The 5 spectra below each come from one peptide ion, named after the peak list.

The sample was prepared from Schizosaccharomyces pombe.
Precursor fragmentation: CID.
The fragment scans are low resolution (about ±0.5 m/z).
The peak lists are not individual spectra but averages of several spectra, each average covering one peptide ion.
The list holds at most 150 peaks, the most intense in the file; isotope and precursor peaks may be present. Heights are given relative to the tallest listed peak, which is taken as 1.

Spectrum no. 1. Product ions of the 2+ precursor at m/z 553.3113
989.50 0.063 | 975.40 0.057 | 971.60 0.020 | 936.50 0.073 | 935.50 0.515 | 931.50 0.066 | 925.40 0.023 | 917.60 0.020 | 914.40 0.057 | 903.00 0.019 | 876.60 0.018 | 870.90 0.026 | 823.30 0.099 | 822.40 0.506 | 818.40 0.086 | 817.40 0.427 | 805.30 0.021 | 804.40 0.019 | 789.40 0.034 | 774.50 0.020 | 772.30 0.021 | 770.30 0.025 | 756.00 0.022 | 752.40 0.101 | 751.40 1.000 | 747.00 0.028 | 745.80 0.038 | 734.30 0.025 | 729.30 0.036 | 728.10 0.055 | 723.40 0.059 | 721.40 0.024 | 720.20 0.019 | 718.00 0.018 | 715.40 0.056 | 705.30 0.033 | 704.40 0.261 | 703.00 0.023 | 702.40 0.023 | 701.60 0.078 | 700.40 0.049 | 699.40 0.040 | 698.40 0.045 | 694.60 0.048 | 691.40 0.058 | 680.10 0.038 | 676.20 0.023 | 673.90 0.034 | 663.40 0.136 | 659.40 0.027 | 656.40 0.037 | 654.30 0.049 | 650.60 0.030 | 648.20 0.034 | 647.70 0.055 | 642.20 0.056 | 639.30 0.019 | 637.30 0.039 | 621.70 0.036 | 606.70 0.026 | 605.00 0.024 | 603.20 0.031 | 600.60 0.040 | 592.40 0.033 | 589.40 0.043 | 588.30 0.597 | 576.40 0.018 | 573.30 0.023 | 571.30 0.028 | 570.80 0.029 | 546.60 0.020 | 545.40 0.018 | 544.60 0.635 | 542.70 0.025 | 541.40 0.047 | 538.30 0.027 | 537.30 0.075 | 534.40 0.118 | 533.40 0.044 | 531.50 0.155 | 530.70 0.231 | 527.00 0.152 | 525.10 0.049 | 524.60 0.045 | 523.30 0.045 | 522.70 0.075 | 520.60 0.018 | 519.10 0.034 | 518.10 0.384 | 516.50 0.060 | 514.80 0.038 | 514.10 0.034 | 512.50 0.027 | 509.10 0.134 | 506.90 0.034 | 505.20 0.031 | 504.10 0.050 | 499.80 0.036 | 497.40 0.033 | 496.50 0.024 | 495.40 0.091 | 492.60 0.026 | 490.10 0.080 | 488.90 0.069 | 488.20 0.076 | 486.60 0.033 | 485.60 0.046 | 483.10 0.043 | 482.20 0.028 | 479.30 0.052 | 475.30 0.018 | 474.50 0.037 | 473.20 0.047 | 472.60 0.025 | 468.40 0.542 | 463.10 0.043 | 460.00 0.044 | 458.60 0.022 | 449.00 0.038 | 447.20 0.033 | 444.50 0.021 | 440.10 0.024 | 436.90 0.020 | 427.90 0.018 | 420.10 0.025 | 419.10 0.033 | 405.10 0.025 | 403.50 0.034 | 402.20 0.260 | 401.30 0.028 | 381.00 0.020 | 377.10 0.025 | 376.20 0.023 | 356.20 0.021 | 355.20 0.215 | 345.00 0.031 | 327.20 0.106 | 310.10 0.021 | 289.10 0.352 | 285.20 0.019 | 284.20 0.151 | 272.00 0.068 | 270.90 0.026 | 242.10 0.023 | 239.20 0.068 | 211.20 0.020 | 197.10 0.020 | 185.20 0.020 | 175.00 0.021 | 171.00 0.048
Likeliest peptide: AVLAYWLNR (confidence 0.99)
Chemical formula: C53H80N14O12
Calculated mass: 1104.6080 Da
From protein: Probable ATP-citrate synthase subunit 2 (SPAC22A12.16, O13907)
Residues the ladder does not order: A1-V2
Annotation: 175.00: y1; 289.10: y2; 402.20: y3; 588.30: y4; 751.40: y5; 822.40: y6; 935.50: y7; 468.40: y7(2+); 171.00: b2; 284.20: b3; 355.20: b4; 704.40: b6; 817.40: b7; 931.50: b8; 571.30: y4-17; 327.20: a4; 518.10: y8(2+) or b5; 544.60: precursor-18(2+); 356.20: b4+i; 589.40: y4+i; 705.30: b6+i; 752.40: y5+i; 818.40: b7+i; 823.30: y6+i; 936.50: y7+i

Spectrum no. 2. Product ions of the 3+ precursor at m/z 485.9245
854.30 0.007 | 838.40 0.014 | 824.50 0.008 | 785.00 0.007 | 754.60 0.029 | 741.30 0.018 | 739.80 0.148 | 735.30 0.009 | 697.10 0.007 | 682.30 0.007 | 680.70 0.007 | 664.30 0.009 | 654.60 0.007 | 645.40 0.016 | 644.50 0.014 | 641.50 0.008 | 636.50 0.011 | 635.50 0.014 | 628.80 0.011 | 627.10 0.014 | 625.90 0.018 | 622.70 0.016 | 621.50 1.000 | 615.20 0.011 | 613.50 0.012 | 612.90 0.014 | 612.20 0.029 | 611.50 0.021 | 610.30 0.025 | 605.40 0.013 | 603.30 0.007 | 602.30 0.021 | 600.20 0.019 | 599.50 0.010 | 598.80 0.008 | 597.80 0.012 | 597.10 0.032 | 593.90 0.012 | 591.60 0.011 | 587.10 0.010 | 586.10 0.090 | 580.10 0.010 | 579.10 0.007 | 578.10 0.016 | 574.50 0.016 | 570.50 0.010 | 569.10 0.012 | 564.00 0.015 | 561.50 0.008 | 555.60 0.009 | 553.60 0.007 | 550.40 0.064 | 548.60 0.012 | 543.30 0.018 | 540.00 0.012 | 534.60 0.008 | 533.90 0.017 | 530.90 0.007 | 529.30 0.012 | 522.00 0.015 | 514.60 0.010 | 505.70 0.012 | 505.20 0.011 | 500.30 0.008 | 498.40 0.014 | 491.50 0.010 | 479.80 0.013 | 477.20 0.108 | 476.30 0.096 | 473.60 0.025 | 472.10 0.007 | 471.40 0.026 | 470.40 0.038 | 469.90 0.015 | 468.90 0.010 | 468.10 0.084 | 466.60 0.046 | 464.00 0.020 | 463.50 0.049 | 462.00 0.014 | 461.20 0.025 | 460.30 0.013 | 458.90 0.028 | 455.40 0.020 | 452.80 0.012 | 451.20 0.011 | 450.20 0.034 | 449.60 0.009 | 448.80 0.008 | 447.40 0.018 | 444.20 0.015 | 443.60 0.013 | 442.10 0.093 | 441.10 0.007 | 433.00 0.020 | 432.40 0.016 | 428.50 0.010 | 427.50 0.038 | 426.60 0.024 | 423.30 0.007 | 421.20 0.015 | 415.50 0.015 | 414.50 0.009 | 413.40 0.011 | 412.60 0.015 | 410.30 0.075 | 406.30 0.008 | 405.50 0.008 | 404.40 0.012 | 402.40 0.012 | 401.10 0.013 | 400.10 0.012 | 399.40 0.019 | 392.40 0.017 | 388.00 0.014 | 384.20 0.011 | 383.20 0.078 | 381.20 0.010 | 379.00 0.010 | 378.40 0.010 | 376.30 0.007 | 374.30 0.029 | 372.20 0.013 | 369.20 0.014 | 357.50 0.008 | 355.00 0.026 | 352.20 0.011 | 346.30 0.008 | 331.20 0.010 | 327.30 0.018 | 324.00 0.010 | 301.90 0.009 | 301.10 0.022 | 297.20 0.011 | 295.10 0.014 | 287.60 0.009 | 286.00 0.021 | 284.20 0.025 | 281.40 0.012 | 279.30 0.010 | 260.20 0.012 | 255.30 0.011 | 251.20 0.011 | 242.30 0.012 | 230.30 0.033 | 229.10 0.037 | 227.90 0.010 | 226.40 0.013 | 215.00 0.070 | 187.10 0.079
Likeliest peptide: DVAAAHVFALENAK (confidence 0.90)
Chemical formula: C65H102N18O20
Calculated mass: 1454.7518 Da
From protein: Putative uncharacterized oxidoreductase C513.07 (SPAC513.07, Q9UT59)
Residues the ladder does not order: D1-V2, A5-A9, E11-K14
Annotation: 461.20: y4; 550.40: y10(2+); 586.10: y11(2+); 621.50: y12(2+); 215.00: b2; 286.00: b3; 442.10: b9(2+); 410.30: b5-18; 187.10: a2

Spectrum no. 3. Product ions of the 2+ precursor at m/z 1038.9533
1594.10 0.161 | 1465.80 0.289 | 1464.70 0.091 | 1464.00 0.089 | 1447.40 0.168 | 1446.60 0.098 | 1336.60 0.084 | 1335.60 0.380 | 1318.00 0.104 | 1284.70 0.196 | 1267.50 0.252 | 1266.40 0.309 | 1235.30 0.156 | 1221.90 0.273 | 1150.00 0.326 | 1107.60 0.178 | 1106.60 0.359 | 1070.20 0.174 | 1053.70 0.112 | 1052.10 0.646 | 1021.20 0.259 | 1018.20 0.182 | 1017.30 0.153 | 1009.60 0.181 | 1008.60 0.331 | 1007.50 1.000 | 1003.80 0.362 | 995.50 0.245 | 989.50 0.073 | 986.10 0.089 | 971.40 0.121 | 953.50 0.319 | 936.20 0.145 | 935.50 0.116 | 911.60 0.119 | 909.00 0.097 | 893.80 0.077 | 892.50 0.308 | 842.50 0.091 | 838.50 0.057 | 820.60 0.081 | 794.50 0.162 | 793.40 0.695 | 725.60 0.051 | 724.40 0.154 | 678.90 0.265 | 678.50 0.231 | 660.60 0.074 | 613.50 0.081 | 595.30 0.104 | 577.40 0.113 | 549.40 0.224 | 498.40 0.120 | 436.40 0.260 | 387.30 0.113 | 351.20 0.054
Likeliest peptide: EPQEEENDVDVDEIFNR (confidence 0.99)
Chemical formula: C86H129N23O37
Calculated mass: 2075.8920 Da
From protein: ERAD-associated E3 ubiquitin-protein ligase doa10 (doa10, O60103)
Residues the ladder does not order: E1-E5, N7-D8, F15-R17
Annotation: 436.40: y3; 549.40: y4; 678.50: y5; 793.40: y6; 892.50: y7; 1007.50: y8; 1106.60: y9; 1335.60: y11; 1464.70: y12; 613.50: b5; 971.40: b8; 1284.70: b11; 660.60: y5-18; 989.50: y8-18; 1446.60: y12-18; 595.30: b5-18; 724.40: b6-18; 838.50: b7-18; 953.50: b8-18; 725.60: b6-18+i; 794.50: y6+i; 1008.60: y8+i; 1107.60: y9+i; 1336.60: y11+i

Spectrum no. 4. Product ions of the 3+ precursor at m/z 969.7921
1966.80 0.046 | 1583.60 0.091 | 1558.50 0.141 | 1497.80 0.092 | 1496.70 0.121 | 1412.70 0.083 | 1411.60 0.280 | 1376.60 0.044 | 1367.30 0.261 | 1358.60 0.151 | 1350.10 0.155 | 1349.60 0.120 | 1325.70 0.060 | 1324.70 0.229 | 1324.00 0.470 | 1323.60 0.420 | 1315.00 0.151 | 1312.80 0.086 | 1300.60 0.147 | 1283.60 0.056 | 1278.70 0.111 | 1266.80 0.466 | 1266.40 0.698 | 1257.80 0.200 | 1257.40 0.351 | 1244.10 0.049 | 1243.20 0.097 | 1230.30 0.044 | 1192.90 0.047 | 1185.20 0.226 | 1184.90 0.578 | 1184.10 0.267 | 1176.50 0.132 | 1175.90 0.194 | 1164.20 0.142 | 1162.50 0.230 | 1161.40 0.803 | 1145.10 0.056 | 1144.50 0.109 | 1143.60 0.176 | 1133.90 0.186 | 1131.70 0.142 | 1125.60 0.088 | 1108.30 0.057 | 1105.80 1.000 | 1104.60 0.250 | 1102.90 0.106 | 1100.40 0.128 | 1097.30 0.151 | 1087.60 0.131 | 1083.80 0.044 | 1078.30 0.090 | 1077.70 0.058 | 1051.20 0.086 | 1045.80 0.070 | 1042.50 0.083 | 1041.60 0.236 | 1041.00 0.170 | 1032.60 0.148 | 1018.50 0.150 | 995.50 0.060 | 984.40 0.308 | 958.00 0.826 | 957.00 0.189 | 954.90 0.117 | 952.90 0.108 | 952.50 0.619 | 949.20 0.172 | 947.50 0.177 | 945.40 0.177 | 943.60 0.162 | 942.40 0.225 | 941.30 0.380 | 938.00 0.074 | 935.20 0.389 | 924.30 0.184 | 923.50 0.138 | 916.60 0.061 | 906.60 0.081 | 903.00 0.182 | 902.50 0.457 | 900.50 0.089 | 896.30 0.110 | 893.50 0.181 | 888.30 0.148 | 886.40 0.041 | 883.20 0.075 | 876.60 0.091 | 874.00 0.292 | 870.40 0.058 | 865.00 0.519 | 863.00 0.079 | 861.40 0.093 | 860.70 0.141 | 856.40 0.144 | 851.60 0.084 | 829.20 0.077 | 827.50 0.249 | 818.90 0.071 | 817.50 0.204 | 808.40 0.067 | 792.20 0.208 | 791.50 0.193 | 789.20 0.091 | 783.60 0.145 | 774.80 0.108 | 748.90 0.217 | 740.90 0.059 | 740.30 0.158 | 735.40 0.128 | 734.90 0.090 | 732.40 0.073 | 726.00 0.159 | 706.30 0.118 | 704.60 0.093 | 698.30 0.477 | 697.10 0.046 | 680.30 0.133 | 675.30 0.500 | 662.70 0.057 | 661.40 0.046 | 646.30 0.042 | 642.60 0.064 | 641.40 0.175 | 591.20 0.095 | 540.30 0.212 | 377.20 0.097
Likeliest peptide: HGIPSVILM[Oxidation]LSNAFSYGYNEGTYDSR (confidence 0.99)
Chemical formula: C129H191N33O42S
Calculated mass: 2906.3545 Da
From protein: LETM1 domain-containing protein mdm28, mitochondrial (mdm28, O13920)
Residues the ladder does not order: H1-I3, P4-V6, M9-L10, S11-N12
Annotation: 377.20: y3; 540.30: y4; 641.40: y5; 698.30: y6; 827.50: y7; 941.30: y8; 1104.60: y9; 1161.40: y10; 662.70: y11(2+); 1411.60: y12; 706.30: y12(2+); 1558.50: y13; 1045.80: y18(2+); 1102.90: y19(2+); 1300.60: y23(2+); 591.20: b6; 704.60: b7; 817.50: b8; 1077.70: b10; 1278.70: b12; 1349.60: b13; 675.30: b13(2+); 1496.70: b14; 748.90: b14(2+); 874.00: b16(2+); 902.50: b17(2+); 1966.80: b18; 984.40: b18(2+); 1041.00: b19(2+); 1105.80: b20(2+); 1133.90: b21(2+); 1184.90: b22(2+); 1266.40: b23(2+); 1324.00: b24(2+); 1367.30: b25(2+); 680.30: y6-18; 1376.60: y25-18(2+); 783.60: b15-18(2+); 865.00: b16-18(2+); 893.50: b17-18(2+); 642.60: y5+i; 942.40: y8+i; 1162.50: y10+i; 1412.70: y12+i; 1497.80: b14+i

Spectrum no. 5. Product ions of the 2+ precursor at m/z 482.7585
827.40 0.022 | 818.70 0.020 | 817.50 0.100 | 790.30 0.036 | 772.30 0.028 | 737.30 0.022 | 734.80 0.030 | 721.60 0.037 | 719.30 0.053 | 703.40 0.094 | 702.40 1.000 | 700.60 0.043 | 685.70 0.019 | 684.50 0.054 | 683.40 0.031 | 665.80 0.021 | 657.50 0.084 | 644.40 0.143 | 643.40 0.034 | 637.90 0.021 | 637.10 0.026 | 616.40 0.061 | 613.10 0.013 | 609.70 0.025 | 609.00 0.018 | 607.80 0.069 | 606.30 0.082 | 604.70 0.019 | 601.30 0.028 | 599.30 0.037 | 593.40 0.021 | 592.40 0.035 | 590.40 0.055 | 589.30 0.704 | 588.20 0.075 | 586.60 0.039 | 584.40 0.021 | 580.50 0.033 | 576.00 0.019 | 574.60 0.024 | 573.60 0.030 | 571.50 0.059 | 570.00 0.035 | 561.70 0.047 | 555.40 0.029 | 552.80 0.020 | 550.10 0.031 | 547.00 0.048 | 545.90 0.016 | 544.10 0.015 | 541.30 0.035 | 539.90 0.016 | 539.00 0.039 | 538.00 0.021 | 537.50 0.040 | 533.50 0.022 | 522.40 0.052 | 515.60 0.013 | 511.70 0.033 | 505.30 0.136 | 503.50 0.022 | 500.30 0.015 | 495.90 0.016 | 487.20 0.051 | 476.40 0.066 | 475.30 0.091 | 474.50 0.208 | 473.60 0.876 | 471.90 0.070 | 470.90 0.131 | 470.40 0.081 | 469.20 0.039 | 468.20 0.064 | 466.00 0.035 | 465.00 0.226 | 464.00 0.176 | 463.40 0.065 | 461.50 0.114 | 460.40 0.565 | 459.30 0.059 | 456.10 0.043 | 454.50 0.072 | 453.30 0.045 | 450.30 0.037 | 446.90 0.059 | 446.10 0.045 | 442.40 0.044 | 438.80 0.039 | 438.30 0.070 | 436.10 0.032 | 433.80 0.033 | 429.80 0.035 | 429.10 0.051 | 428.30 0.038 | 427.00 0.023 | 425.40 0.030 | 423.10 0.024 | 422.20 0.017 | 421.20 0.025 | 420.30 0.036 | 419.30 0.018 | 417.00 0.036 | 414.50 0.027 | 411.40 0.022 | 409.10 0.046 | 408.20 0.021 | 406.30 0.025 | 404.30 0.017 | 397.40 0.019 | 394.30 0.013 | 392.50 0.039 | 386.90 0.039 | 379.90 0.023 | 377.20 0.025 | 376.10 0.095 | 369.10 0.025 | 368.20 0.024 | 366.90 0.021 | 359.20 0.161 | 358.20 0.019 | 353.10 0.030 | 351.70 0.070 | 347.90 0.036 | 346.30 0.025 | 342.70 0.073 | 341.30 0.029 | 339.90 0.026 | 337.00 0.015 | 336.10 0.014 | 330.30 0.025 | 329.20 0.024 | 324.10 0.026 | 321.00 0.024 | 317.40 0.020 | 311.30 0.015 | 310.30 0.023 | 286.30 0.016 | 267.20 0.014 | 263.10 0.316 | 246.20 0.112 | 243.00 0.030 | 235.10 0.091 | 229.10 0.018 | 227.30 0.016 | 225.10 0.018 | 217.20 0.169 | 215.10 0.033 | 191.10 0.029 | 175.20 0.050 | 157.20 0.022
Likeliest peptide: FDIETIAR (confidence 0.99)
Chemical formula: C43H69N11O14
Calculated mass: 963.5025 Da
From protein: Dihydrosphingosine 1-phosphate phosphatase C823.11 (SPAC823.11, Q9P6N5)
Residues the ladder does not order: none
Annotation: 175.20: y1; 246.20: y2; 359.20: y3; 460.40: y4; 589.30: y5; 702.40: y6; 817.50: y7; 263.10: b2; 376.10: b3; 505.30: b4; 606.30: b5; 719.30: b6; 487.20: b4-18; 235.10: a2; 473.60: precursor-18(2+); 377.20: b3+i; 461.50: y4+i; 590.40: y5+i; 703.40: y6+i